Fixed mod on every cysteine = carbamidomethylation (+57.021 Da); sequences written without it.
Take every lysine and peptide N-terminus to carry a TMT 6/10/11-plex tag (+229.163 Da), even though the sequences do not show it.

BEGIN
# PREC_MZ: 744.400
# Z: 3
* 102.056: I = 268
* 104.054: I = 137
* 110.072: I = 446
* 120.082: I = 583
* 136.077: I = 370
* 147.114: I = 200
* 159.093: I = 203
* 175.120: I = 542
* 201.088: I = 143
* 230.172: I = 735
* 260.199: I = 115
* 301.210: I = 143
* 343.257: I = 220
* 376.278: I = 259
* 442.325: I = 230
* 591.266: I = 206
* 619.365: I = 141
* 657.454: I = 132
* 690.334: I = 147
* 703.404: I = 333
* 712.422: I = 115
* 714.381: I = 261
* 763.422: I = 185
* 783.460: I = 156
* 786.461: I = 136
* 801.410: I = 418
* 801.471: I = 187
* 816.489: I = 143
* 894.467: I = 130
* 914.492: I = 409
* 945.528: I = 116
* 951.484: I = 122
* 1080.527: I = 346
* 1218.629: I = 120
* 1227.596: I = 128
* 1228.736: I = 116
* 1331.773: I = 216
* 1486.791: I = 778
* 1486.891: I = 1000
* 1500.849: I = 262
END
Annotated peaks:
m/z 102.06: Imm-E
m/z 104.05: Imm-M
m/z 175.12: y1+
m/z 230.17: whole tag
m/z 343.26: b1+
m/z 442.33: b2+
m/z 703.40: b4+
m/z 714.38: y6+
m/z 801.41: y7+
m/z 816.49: b5+
m/z 914.49: y8+
m/z 945.53: b6+
m/z 1218.63: b9+
Suggested sequence: LVM[+15.9949]NIETDGVISPEEAIR
ID confidence: firm
Mods: oxidation on M3; Elemental formula: C93[13C]4H164N23[15N]O33S; Theoretical neutral mass: 2230.1718 Da; Protein match: DNA-directed RNA polymerase subunit alpha (rpoA, Q0K645); Position in protein: 197-214; Organism: Cupriavidus necator; Stretches of unproven order: M3-N4, T7-G9, P13-I17

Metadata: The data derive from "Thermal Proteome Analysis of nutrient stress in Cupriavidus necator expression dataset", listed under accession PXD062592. In terms of species, the sample is from Cupriavidus necator H16. Sample details: strain: H16; material: cells. Proteins were subjected to digestion with trypsin. Instrument used: Q Exactive. These are deconvoluted peaks, so an ion of higher charge, the precursor included, can appear at its 1+ m/z.